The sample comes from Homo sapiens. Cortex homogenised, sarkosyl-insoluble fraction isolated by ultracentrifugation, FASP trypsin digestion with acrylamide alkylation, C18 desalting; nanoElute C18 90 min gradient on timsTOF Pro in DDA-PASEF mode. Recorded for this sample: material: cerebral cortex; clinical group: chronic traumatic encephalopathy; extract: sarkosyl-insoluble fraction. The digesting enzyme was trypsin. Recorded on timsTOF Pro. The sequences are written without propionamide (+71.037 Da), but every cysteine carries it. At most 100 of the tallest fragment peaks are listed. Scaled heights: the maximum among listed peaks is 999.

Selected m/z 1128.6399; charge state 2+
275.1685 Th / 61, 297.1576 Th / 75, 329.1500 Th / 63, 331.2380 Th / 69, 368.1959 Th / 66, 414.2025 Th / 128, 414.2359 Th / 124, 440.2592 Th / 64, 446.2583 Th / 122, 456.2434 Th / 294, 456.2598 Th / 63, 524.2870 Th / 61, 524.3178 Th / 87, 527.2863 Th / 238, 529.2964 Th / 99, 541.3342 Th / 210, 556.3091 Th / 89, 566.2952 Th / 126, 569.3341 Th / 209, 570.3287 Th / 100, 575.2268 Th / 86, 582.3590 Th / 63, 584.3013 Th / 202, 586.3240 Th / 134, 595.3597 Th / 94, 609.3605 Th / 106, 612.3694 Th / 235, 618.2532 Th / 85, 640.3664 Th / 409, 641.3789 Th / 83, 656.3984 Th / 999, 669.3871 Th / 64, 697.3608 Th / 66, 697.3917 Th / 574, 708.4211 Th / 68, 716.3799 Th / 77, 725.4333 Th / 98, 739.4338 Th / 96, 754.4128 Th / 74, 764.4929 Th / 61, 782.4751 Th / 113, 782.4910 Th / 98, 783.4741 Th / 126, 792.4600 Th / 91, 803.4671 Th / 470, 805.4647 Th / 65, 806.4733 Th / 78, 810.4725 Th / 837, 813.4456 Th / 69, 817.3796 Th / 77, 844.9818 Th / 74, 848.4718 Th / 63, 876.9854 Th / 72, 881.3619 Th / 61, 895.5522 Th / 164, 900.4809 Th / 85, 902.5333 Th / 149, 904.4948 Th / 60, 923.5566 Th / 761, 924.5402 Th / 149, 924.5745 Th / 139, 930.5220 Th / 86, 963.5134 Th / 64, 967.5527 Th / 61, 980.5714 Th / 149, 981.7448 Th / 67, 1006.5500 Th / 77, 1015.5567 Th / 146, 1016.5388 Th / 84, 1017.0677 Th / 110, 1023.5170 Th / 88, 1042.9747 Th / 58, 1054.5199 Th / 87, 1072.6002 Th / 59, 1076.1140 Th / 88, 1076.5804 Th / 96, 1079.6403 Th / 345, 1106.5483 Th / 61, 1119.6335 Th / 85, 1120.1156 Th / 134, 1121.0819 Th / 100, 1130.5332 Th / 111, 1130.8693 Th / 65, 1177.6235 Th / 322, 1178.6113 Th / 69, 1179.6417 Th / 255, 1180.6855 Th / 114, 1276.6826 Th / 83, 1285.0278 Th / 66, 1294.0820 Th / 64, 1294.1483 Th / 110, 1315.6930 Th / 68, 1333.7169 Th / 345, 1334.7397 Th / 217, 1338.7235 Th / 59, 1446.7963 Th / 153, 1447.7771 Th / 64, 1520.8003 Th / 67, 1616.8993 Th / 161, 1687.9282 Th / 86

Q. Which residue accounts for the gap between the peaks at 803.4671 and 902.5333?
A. Spacing 99.0662 -> valine (V), residue mass 99.0684.

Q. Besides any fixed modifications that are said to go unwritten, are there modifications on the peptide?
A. Reportable modification: yes; deamidation on N3.

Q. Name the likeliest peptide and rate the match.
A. LIN[Deamidated]GGIAGLIGVTCVFPIDLAK [strong]

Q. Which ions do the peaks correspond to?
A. y3 (331.2380), y4 (446.2583), b5 (456.2434), y5-H2O (541.3342), b6 (569.3341), a7 (612.3694), b7 (640.3664), y6 (656.3984), a8 (669.3871), b8 (697.3917), a9 (782.4751), b9-H2O (792.4600), y7 (803.4671), b9 (810.4725), y8 (902.5333), b10 (923.5566), b11 (980.5714), y20-H2O 2+ (1006.5500), y20 2+ (1015.5567), y9 (1076.5804), b12 (1079.6403), parent-H2O 2+ (1119.6335), parent-NH3 2+ (1120.1156), y10 (1177.6235), b13 (1180.6855), y11 (1276.6826), y12-H2O (1315.6930), y12 (1333.7169), y13 (1446.7963), y15 (1616.8993), y16 (1687.9282)

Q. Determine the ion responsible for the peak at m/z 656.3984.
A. m/z 656.3984 is y6: the last 6 residues (PIDLAK), charge 1+.

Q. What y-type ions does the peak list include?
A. y3, y4, y6, y7, y8, y9, y10, y11, y12, y13, y15, y16 and y20.